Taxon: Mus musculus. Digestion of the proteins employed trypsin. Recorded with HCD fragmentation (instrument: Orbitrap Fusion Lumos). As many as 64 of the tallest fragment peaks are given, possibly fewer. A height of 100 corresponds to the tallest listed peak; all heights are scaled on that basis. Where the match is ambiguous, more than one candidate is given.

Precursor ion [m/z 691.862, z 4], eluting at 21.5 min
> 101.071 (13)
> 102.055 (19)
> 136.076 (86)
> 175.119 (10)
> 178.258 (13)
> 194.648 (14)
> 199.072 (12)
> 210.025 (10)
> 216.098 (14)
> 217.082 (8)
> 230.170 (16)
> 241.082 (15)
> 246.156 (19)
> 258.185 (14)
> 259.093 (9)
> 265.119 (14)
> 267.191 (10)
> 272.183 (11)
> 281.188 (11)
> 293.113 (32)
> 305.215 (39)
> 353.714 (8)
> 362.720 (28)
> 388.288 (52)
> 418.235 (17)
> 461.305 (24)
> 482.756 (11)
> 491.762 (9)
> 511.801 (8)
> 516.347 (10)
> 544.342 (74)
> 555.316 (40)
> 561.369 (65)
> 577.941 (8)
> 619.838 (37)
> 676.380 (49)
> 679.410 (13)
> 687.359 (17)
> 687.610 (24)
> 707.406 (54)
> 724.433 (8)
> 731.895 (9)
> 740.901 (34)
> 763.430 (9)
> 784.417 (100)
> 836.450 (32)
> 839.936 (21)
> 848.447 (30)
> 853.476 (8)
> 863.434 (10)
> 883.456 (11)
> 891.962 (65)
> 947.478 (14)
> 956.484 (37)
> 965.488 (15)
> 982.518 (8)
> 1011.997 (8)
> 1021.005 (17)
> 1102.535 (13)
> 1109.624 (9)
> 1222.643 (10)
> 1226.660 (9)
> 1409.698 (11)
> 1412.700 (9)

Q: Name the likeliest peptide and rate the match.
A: QK(+304.21)YEESQSELESSQK(+304.21)EAR
Confidence: almost certain
Competing matches: none

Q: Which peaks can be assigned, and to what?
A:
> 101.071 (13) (a1)
> 102.055 (19) (Imm-E)
> 136.076 (86) (Imm-Y)
> 175.119 (10) (y1)
> 178.258 (13) (?)
> 194.648 (14) (?)
> 199.072 (12) (ES-H2O internal)
> 210.025 (10) (?)
> 216.098 (14) (SQ internal)
> 217.082 (8) (ES internal)
> 230.170 (16) (?)
> 241.082 (15) (EE-H2O internal)
> 246.156 (19) (y2)
> 258.185 (14) (?)
> 259.093 (9) (EE internal)
> 265.119 (14) (YE-CO internal)
> 267.191 (10) (?)
> 272.183 (11) (b2-H2O²⁺)
> 281.188 (11) (b2²⁺)
> 293.113 (32) (YE internal)
> 305.215 (39) (tag ion)
> 353.714 (8) (b3-H2O²⁺)
> 362.720 (28) (b3²⁺)
> 388.288 (52) (?)
> 418.235 (17) (b4-H2O²⁺)
> 461.305 (24) (?)
> 482.756 (11) (b5-H2O²⁺)
> 491.762 (9) (b5²⁺)
> 511.801 (8) (y6²⁺)
> 516.347 (10) (?)
> 544.342 (74) (b2-NH3)
> 555.316 (40) (y7²⁺)
> 561.369 (65) (b2)
> 577.941 (8) (?)
> 619.838 (37) (y8²⁺)
> 676.380 (49) (y9²⁺)
> 679.410 (13) (?)
> 687.359 (17) (prec-H2O⁴⁺)
> 687.610 (24) (prec-NH3⁴⁺)
> 707.406 (54) (b3-NH3)
> 724.433 (8) (b3)
> 731.895 (9) (y10-H2O²⁺)
> 740.901 (34) (y10²⁺)
> 763.430 (9) (?)
> 784.417 (100) (y11²⁺)
> 836.450 (32) (b4-NH3)
> 839.936 (21) (y12-NH3²⁺)
> 848.447 (30) (y12²⁺)
> 853.476 (8) (b4)
> 863.434 (10) (?)
> 883.456 (11) (y13-NH3²⁺)
> 891.962 (65) (y13²⁺)
> 947.478 (14) (y14-H2O²⁺)
> 956.484 (37) (y14²⁺)
> 965.488 (15) (b5-NH3)
> 982.518 (8) (b5)
> 1011.997 (8) (y15-H2O²⁺)
> 1021.005 (17) (y15²⁺)
> 1102.535 (13) (y16²⁺)
> 1109.624 (9) (y7)
> 1222.643 (10) (?)
> 1226.660 (9) (?)
> 1409.698 (11) (?)
> 1412.700 (9) (?)

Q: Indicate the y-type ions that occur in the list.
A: y1, y2, y6, y7, y8, y9, y10, y11, y12, y13, y14, y15 and y16.

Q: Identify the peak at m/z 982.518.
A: At m/z 982.518 the ion is b5, which denotes the first 5 residues (QKYEE), charge 1+.

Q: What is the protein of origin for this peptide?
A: Myosin-6 (Myh6, Q02566), residues 1460 to 1477; the same sequence is also encoded elsewhere (other genes: 1).

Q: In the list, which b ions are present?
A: b2, b3, b4 and b5.